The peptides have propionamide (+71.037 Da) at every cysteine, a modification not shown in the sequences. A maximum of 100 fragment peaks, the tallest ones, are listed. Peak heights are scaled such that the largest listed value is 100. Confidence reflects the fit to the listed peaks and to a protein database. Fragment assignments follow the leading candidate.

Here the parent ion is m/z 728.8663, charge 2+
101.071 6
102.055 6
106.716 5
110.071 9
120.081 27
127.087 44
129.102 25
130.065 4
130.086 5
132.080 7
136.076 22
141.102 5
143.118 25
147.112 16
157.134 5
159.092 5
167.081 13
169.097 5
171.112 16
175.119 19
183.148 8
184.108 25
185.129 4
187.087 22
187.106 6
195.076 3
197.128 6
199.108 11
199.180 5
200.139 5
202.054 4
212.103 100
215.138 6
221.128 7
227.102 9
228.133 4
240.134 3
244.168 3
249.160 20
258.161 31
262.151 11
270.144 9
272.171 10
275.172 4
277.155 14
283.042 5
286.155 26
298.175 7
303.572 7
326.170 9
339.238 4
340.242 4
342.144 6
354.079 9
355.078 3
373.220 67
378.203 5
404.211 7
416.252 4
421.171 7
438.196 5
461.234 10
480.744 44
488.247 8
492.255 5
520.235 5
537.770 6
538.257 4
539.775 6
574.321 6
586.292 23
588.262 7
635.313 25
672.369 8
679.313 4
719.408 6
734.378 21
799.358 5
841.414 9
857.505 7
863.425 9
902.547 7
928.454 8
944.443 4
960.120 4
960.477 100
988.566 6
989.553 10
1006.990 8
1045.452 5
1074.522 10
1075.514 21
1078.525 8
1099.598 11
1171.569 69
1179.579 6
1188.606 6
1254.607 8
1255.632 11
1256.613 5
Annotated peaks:
175.12 y1
373.22 y3
488.25 y4
635.31 y5
734.38 y6
863.43 y7
960.48 y8
480.74 y8++
1074.52 y9
537.77 y9++
1171.57 y10
586.29 y10++
286.16 b2
258.16 a2
326.17 PEV internal
438.20 PNPE internal
102.06 Imm-E
120.08 Imm-F
159.09 Imm-W
Peptide: VWPNPEVFDPTR
Conf.: 99%
Could also be: none close
Modified residues: none; Chemical formula: C68H97N17O19; Matched intensity: 39%; Backbone bonds with an ion: 9 of 11; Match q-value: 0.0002; Observed mass: 1455.718 Da
Likely co-fragmented peptide: NPFGNAGLLLGEAGK (2+, m/z 729.39): y1 147.11, b2 212.10, y3 275.17, y4 404.21, y5 461.23, y6 574.32, y9 857.51

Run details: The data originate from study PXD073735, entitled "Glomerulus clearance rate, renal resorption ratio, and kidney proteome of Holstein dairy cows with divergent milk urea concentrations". The biological source of the sample is Bos taurus. Experimental condition: strain: German Holstein; material: kidney cortex and medulla; medium: total mixed ration, 15% crude protein. Proteins were proteolysed with trypsin. Data acquired on Q Exactive HF.